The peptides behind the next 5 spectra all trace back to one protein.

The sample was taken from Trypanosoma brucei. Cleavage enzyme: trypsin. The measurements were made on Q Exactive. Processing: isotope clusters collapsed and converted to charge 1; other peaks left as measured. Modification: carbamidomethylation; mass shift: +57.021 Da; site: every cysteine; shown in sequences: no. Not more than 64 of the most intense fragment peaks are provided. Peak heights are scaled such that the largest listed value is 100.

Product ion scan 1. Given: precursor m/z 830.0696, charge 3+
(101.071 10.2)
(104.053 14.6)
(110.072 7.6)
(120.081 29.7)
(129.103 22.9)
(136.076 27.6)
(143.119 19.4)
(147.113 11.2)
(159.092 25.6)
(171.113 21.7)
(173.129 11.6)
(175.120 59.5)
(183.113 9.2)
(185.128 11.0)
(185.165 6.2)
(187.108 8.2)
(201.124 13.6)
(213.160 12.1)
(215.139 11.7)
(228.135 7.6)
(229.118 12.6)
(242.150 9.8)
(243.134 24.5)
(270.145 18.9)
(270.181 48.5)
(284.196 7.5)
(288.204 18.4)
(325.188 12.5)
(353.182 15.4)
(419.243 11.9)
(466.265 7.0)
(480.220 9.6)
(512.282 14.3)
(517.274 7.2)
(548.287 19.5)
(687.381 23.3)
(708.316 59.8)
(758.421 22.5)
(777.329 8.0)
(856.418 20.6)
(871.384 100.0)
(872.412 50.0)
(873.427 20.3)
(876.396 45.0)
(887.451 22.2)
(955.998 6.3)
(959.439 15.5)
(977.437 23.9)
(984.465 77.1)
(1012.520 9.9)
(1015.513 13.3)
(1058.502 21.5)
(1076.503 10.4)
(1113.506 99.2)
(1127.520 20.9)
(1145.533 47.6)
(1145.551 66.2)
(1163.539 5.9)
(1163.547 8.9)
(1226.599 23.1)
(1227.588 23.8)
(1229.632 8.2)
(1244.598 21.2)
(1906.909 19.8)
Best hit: KDTDESTVTVSVLEIYCEMIR
Posterior probability: 0.99
Assignments:
* 104.053 = immonium M
* 136.076 = immonium Y
* 173.129 = internal TV-CO
* 175.120 = y1
* 183.113 = internal TV-H2O
* 185.165 = internal VL-CO
* 187.108 = internal VS
* 201.124 = internal TV
* 213.160 = internal VL
* 215.139 = internal LE-CO
* 243.134 = internal LE
* 288.204 = y2
* 419.243 = y3
* 480.220 = b9-H2O++
* 548.287 = y4
* 708.316 = y5
* 777.329 = b7
* 871.384 = y6
* 876.396 = b8
* 959.439 = b9-H2O
* 977.437 = b9
* 984.465 = y7
* 1058.502 = b10-H2O
* 1076.503 = b10
* 1113.506 = y8
* 1145.533 = b11-H2O
* 1163.539 = b11
* 1226.599 = y9
* 1244.598 = b12-H2O

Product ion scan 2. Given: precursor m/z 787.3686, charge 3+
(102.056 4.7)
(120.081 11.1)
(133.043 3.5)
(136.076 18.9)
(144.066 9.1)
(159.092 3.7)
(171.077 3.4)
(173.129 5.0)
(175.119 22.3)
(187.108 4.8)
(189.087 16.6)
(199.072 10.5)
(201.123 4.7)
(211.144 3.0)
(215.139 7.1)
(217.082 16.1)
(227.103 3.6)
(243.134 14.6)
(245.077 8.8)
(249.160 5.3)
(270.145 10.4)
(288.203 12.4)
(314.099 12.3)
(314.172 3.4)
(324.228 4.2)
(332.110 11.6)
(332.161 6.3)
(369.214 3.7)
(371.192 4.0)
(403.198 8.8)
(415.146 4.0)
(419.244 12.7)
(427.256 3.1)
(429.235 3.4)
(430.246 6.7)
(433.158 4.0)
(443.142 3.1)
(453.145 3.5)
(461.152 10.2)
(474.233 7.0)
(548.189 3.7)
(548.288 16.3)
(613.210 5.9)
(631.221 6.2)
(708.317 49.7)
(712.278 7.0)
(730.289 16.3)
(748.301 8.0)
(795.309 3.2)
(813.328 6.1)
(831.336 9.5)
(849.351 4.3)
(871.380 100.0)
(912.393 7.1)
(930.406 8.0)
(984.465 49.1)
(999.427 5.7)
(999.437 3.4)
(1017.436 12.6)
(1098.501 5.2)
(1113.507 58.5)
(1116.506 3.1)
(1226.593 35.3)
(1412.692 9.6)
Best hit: DTDESTVTVSVLEIYCEMIR
Posterior probability: 0.99
Assignments:
* 102.056 = immonium E
* 133.043 = immonium C(cam)
* 136.076 = immonium Y
* 173.129 = internal TV-CO
* 175.119 = y1
* 187.108 = internal VS
* 189.087 = a2
* 199.072 = b2-H2O
* 201.123 = internal TV
* 215.139 = internal LE-CO
* 217.082 = b2
* 243.134 = internal LE
* 245.077 = internal DE
* 288.203 = y2
* 314.099 = b3-H2O
* 332.110 = b3
* 419.244 = y3
* 429.235 = internal SVLE
* 433.158 = a4
* 443.142 = b4-H2O
* 453.145 = internal YCE
* 461.152 = b4
* 548.189 = b5
* 548.288 = y4
* 631.221 = b6-H2O
* 708.317 = y5
* 730.289 = b7-H2O
* 748.301 = b7
* 831.336 = b8-H2O
* 849.351 = b8
* 871.380 = y6
* 930.406 = b9-H2O
* 984.465 = y7
* 1017.436 = b10-H2O
* 1113.507 = y8
* 1116.506 = b11-H2O
* 1226.593 = y9
* 1412.692 = y11

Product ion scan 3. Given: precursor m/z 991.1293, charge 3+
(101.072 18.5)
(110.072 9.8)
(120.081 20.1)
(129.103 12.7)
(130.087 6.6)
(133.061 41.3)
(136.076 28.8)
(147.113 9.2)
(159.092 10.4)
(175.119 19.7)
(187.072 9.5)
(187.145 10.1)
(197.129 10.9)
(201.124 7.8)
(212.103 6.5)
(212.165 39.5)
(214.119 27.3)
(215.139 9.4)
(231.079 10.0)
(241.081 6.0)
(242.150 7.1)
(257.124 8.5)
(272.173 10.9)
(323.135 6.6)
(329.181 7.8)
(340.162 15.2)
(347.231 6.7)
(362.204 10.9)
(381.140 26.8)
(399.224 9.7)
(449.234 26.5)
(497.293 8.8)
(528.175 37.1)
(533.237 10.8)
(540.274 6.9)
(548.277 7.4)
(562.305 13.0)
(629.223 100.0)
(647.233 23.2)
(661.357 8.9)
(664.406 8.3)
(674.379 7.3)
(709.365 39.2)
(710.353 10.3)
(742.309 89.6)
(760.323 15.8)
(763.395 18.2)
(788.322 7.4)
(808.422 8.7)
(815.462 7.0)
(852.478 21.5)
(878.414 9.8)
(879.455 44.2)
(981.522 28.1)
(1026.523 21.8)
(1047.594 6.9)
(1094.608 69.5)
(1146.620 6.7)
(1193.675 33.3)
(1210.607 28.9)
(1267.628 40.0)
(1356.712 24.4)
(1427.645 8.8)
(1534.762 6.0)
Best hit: [Gln->pyro-Glu]-QEASM[Oxidation]TILDEVTLNCGPSFAVM[Oxidation]LSSQK
Posterior probability: 0.99
Assignments:
* 101.072 = immonium Q
* 120.081 = immonium F
* 129.103 = y1-H2O
* 130.087 = y1-NH3
* 147.113 = y1
* 187.145 = internal TI-CO
* 197.129 = internal TI-H2O
* 201.124 = internal VT
* 215.139 = internal TI
* 241.081 = b2
* 329.181 = internal TLN
* 362.204 = y3
* 381.140 = b4-H2O
* 449.234 = y4
* 528.175 = b5-H2O
* 548.277 = y10-H2O++
* 629.223 = b6-H2O
* 647.233 = b6
* 742.309 = b7-H2O
* 760.323 = b7
* 808.422 = y7
* 815.462 = y8-CH4SO
* 878.414 = y16++
* 879.455 = y8
* 1026.523 = y9
* 1210.607 = y11
* 1267.628 = y12
* 1427.645 = y13

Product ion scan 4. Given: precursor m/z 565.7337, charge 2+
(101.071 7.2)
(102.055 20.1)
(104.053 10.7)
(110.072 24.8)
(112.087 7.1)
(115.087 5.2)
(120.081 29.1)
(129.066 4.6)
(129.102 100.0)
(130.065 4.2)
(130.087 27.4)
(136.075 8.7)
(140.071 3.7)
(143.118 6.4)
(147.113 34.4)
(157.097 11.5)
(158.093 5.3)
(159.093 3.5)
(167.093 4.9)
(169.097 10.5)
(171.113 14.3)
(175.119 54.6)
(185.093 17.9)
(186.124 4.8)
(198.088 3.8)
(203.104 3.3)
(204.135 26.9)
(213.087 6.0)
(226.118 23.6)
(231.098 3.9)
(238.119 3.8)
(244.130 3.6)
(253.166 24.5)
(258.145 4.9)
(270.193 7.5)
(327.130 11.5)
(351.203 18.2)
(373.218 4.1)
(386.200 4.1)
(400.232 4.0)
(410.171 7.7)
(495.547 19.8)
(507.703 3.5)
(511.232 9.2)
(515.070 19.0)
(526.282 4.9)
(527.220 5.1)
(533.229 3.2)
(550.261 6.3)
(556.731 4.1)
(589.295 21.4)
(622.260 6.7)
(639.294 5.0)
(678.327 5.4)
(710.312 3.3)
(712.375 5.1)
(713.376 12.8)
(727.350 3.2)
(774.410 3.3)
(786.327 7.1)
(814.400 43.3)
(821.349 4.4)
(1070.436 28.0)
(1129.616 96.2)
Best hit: ETNM[Oxidation]QCFGK
Posterior probability: 0.99
Assignments:
* 101.071 = immonium Q
* 102.055 = a1
* 104.053 = immonium M
* 120.081 = immonium F
* 129.102 = y1-H2O
* 130.087 = y1-NH3
* 147.113 = y1
* 186.124 = y2-H2O
* 203.104 = a2
* 204.135 = y2
* 213.087 = b2-H2O
* 231.098 = b2
* 327.130 = b3-H2O
* 351.203 = y3
* 511.232 = y4
* 556.731 = precursor-H2O++
* 622.260 = y5-NH3
* 639.294 = y5
* 786.327 = y6

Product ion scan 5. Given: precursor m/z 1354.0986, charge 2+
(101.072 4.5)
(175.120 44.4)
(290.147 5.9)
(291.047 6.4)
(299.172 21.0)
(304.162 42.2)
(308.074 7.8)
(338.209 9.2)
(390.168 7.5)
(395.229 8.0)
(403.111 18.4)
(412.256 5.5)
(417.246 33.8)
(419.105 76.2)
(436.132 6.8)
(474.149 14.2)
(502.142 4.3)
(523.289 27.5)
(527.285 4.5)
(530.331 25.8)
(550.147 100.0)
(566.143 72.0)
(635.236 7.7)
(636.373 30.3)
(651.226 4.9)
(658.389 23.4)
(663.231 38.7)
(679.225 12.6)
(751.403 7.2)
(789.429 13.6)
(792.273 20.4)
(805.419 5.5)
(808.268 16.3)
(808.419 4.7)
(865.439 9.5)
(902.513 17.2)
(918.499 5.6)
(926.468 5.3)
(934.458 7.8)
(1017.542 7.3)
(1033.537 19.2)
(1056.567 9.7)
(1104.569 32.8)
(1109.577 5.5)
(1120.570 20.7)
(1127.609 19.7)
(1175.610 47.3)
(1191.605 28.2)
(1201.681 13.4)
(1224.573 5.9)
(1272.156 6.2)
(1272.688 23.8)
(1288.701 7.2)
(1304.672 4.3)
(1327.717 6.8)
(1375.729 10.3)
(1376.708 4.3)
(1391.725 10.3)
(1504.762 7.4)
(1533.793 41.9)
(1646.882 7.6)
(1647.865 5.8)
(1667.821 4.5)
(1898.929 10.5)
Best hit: CM[Oxidation]QMLESGSYESIASDLMQLIER
Posterior probability: 0.90
Assignments:
* 101.072 = immonium Q
* 175.120 = y1
* 304.162 = y2
* 308.074 = b2
* 417.246 = y3
* 419.105 = b3-NH3
* 436.132 = b3
* 530.331 = y4
* 550.147 = b4-NH3
* 658.389 = y5
* 663.231 = b5-NH3
* 789.429 = y6
* 792.273 = b6-NH3
* 902.513 = y7
* 1017.542 = y8
* 1104.569 = y9
* 1175.610 = y10
* 1288.701 = y11
* 1375.729 = y12
* 1504.762 = y13
* 1667.821 = y14
* 1898.929 = y17

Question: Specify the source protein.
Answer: Kinesin-like protein (Tb10.61.1750, Q388B7).

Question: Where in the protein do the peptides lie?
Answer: QEASMTILDEVTLNCGPSFAVMLSSQK (61-87), CMQMLESGSYESIASDLMQLIER (220-242), KDTDESTVTVSVLEIYCEMIR (605-625), DTDESTVTVSVLEIYCEMIR (606-625), ETNMQCFGK (704-712).

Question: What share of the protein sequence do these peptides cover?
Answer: 10% (80 of 820 residues).